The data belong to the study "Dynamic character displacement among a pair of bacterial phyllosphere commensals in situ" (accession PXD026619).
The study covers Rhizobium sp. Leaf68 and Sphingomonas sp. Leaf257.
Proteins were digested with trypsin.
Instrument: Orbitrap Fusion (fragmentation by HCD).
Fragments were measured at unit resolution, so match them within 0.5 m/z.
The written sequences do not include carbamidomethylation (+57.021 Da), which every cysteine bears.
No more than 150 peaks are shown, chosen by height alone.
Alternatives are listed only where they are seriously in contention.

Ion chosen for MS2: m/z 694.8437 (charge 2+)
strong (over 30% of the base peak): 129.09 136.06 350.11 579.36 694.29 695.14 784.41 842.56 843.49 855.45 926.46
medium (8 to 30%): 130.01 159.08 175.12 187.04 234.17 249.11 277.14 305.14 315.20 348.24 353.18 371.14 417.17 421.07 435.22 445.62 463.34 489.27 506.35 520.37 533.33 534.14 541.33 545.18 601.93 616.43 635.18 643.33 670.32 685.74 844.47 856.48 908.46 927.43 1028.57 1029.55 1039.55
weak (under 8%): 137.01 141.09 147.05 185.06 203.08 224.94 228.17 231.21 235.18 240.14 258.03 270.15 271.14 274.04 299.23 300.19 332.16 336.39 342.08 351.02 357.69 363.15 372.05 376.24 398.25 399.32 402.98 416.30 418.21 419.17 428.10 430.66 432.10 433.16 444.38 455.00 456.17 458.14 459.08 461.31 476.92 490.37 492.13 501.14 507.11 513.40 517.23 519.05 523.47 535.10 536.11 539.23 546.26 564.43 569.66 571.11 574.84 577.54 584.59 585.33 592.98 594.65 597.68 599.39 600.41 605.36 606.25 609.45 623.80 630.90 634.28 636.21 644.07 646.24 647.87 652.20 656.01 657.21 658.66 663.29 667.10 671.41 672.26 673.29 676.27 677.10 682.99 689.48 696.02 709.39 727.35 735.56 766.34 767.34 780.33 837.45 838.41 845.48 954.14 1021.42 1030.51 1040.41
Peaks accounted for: 129.09 -> y1-H2O, 136.06 -> imm(Y), 147.05 -> y1, 159.08 -> a2, 187.04 -> b2, 234.17 -> y2, 332.16 -> b3-H2O, 350.11 -> b3, 351.02 -> b3 M+1, 353.18 -> y3-H2O, 371.14 -> y3, 372.05 -> y3 M+1, 435.22 -> a4, 463.34 -> b4, 506.35 -> a5, 520.37 -> y10^2, 534.14 -> b5, 535.10 -> b5 M+1, 541.33 -> y5, 601.93 -> y11^2, 605.36 -> b6, 670.32 -> y6, 685.74 -> parent-H2O^2, 766.34 -> y7-H2O, 784.41 -> y7, 837.45 -> y8-H2O, 855.45 -> y8, 856.48 -> y8 M+1, 908.46 -> y9-H2O, 926.46 -> y9, 927.43 -> y9 M+1, 1039.55 -> y10, 1040.41 -> y10 M+1
Sequence: GEYLAANEGLHSK - 99%
Molecular formula: C60H93N17O21
Monoisotopic mass: 1387.6732 Da
Backbone bonds with an ion: 10 of 12
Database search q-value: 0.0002
Observed mass: 1387.673 Da